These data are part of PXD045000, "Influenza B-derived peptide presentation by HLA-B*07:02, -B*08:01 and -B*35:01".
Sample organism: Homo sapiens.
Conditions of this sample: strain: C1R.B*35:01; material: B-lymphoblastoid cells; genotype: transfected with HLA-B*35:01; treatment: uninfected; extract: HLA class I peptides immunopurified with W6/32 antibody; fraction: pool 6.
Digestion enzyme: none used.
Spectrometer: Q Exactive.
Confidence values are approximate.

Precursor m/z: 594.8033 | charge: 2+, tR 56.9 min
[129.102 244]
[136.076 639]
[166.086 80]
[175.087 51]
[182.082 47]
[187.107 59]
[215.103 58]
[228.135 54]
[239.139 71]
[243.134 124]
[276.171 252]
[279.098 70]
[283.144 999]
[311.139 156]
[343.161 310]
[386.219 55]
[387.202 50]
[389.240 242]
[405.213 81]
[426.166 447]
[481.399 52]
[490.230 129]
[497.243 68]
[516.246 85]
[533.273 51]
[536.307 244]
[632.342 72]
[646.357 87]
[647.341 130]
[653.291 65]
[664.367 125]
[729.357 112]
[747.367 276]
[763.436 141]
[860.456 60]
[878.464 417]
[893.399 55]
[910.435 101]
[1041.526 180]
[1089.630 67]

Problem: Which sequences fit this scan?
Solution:
#1 FYDVQFKEL (99%)

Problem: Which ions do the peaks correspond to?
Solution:
- immonium Y, 136.08
- int DV-CO, 187.11
- int DV, 215.10
- int VQ, 228.14
- y2-H2O, 243.13
- int FK, 276.17
- int YD, 279.10
- a2, 283.14
- b2, 311.14
- int DVQ, 343.16
- int FKE-H2O, 387.20
- y3, 389.24
- int FKE, 405.21
- b3, 426.17
- int DVQF, 490.23
- int QFKE, 533.27
- y4, 536.31
- y5-H2O, 646.36
- y5-NH3, 647.34
- b5, 653.29
- y5, 664.37
- y6, 763.44
- y7-H2O, 860.46
- y7, 878.46
- y8, 1041.53

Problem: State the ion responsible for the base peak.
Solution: For m/z 283.144, the assignment is a2: the first 2 residues (FY), charge 1+, minus CO.

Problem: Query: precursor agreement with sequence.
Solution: Computed m/z 594.8004, giving +4.9 ppm error.

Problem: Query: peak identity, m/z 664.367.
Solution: The peak at m/z 664.367 is the ion y5, which here means the last 5 residues (QFKEL), charge 1+.

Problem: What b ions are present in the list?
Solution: b2, b3 and b5.